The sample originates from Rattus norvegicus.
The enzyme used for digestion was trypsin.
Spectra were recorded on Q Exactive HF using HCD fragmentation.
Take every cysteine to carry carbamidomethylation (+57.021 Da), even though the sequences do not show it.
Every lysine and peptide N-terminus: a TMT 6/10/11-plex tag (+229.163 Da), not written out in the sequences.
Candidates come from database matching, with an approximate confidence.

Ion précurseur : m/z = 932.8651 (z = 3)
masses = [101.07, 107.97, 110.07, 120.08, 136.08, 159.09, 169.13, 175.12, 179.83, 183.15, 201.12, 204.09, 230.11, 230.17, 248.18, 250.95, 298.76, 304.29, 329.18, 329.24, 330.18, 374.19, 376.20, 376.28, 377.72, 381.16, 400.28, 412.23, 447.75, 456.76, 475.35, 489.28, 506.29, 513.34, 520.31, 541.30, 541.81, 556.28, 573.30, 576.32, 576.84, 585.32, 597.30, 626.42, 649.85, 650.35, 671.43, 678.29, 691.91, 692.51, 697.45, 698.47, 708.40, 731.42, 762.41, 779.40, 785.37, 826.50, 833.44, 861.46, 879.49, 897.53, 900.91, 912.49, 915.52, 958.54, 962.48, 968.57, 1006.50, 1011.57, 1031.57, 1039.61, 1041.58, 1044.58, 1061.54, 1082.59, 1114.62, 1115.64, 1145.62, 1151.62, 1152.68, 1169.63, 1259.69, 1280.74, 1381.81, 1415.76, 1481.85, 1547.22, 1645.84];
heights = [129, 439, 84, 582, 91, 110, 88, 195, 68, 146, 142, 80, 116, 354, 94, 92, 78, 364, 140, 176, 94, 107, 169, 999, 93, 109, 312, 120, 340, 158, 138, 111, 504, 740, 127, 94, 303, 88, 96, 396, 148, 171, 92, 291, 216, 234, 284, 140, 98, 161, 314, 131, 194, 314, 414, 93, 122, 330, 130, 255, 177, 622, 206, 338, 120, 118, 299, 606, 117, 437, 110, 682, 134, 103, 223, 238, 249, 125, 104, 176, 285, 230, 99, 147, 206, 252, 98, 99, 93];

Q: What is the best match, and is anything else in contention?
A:
  VAPGAESAVASFVTQLAAAEALHK, confident, 99%

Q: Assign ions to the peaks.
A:
* 101.07 = imm. Q
* 110.07 = imm. H
* 120.08 = imm. F
* 201.12 = int VT
* 230.11 = int TQ
* 230.17 = cleaved tag
* 329.24 = b1
* 376.28 = y1
* 400.28 = b2
* 513.34 = y2
* 520.31 = y8²⁺
* 626.42 = y3
* 697.45 = y4
* 826.50 = y5
* 897.53 = y6
* 912.49 = b8
* 968.57 = y7
* 1011.57 = b9
* 1039.61 = y8
* 1082.59 = b10
* 1151.62 = b11-H2O
* 1152.68 = y9
* 1169.63 = b11
* 1280.74 = y10
* 1381.81 = y11
* 1415.76 = b13

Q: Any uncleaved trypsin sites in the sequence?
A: Missed sites: 0.

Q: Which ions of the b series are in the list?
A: b1, b2, b8, b9, b10, b11 and b13.